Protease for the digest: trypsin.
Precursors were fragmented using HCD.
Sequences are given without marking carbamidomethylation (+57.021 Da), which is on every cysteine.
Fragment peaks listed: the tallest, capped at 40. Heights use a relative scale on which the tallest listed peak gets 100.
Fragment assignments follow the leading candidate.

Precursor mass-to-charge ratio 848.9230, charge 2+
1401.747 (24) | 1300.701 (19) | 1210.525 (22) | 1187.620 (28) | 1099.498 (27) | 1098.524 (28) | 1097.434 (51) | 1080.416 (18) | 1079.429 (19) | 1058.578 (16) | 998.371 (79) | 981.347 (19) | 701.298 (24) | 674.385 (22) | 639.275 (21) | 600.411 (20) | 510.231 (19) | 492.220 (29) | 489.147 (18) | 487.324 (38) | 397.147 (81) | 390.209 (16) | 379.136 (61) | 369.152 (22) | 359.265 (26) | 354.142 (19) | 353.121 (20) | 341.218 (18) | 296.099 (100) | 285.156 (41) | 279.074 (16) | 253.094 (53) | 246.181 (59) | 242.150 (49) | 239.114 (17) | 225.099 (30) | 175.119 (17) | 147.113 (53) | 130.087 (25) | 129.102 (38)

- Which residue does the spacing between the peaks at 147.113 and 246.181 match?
  The distance between the peaks is 99.068, which fits the residue mass of valine (V), 99.068.

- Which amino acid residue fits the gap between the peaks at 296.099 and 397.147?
  That is a gap of 101.048, so it matches threonine (T) (residue mass 101.048).

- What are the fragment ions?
  y1 +K at 147.113, y2 +V at 246.181, y3 +I at 359.265, y4 +Q at 487.324, y5 +I at 600.411, y9 at 1058.578, y10 +E at 1187.620, y11 +L at 1300.701, y12 +T at 1401.747, b2 +[+43.0058]-DH at 296.099, b3 +T at 397.147, b4 +L at 510.231, b5 +E at 639.275, b8 +DED at 998.371, b9 +V at 1097.434, b10 +I at 1210.525, y1-H2O at 129.102, y1-NH3 at 130.087, b3-H2O at 379.136, b4-H2O at 492.220, b9-H2O at 1079.429, a3 at 369.152, internal HT at 239.114, internal IQ at 242.150, internal VIQ at 341.218, internal EDED at 489.147

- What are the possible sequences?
  [+43.0058]-DHTLEDEDVIQIVK
Estimated probability: 99%
Also possible: n/a

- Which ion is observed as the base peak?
  What appears at m/z 296.099 is b2, namely the first 2 residues (DH), charge 1+.

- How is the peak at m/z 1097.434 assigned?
  m/z 1097.434 is due to b9, that is, the first 9 residues (DHTLEDEDV), charge 1+.

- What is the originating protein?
  Developmentally-regulated GTP-binding protein 1 (DRG1, Q9Y295), residues 353 to 366.

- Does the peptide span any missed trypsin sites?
  There are none.